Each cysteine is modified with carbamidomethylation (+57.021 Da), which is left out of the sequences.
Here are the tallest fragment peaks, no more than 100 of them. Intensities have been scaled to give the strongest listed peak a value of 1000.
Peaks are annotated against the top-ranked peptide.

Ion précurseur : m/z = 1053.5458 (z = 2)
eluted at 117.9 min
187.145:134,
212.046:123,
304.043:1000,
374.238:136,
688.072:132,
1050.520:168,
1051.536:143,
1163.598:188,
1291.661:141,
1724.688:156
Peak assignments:
ion	m/z
y11	1163.598
y10	1050.520
y12	1291.661
y4	374.238
a2	187.145
Peptide: TLMELLNQLDGFDELGAVK [toss-up]
Measured neutral mass: 2105.077 Da

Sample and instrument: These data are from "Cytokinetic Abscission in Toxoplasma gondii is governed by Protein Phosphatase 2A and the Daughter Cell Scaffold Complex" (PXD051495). The sample material stems from Toxoplasma gondii. Proteins were cut into peptides with trypsin. For these measurements the instrument was Q Exactive HF.